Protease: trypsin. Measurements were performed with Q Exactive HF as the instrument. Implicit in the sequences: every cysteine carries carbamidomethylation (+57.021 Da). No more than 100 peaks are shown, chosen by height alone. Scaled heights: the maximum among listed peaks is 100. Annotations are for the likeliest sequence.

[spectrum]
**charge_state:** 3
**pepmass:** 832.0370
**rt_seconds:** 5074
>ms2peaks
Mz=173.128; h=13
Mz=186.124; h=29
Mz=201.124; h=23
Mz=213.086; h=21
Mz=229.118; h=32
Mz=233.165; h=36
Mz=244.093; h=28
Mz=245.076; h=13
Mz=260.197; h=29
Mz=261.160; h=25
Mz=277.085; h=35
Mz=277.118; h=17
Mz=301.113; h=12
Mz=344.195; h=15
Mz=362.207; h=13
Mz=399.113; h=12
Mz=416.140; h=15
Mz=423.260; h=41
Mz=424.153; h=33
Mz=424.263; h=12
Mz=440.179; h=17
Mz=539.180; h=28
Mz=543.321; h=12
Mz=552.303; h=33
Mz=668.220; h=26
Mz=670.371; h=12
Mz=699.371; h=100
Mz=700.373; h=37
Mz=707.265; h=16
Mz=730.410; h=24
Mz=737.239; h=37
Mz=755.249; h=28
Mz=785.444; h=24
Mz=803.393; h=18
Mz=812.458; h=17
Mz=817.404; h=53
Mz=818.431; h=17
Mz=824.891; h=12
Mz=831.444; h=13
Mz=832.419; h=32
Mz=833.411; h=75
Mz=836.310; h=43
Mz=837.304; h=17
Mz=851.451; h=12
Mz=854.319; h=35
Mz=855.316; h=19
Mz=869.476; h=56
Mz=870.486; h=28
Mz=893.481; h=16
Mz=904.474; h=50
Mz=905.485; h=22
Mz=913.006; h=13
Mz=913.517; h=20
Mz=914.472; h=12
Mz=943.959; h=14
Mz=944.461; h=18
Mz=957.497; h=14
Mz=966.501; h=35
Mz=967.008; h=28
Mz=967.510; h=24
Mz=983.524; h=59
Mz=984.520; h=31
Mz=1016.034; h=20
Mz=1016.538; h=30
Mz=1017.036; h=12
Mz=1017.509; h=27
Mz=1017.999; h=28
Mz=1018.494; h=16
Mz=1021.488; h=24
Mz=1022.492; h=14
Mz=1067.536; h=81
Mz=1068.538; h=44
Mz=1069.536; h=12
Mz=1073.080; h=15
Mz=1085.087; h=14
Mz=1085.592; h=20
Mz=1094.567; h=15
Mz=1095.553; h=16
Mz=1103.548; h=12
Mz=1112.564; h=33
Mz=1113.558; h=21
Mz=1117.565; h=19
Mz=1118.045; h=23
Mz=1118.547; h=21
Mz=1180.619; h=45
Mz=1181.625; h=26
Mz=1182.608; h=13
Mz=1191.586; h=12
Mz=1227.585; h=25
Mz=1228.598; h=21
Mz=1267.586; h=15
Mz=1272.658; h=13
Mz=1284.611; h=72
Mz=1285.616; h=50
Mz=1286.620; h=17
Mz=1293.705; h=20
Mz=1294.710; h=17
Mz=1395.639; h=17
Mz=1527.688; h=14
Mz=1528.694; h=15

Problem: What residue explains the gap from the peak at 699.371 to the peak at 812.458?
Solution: The gap comes to 113.087. The residue that fits is leucine or isoleucine (L/I), residue mass 113.084.

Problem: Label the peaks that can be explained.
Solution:
  260.197 y_2
  423.260 y_3
  552.303 y_4
  699.371 y_5
  812.458 y_6
  869.476 y_7
  983.524 y_8
  1112.564 y_9
  1227.585 y_10
  1284.611 y_11
  1527.688 y_13
  277.085 b_2
  424.153 b_3
  539.180 b_4
  668.220 b_5
  755.249 b_6
  854.319 b_7
  966.501 y_8-NH3
  1267.586 y_11-NH3
  1395.639 y_12-NH3
  213.086 b_2-CH4SO
  737.239 b_6-H2O
  836.310 b_7-H2O
  201.124 internal LD-CO
  229.118 internal LD
  233.165 internal IF-CO
  244.093 internal DQ
  245.076 internal DE
  261.160 internal IF
  277.118 internal EF
  301.113 internal DQG
  416.140 internal DQGD
  440.179 internal FEY
  424.263 y_3 isotope
  700.373 y_5 isotope
  855.316 b_7 isotope
  870.486 y_7 isotope
  967.510 y_8-NH3 isotope
  984.520 y_8 isotope
  1113.558 y_9 isotope
  1228.598 y_10 isotope
  1285.616 y_11 isotope
  1286.620 y_11 2nd isotope
  1528.694 y_13 isotope

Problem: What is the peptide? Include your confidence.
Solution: M(+15.99)EFDESVLDQGDENGIFEYIK (prob. 99%)

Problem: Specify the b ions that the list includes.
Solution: b2, b3, b4, b5, b6 and b7.

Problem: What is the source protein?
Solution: Apolipophorins (100120378, A0A7M7G5E8), residues 1717 to 1737.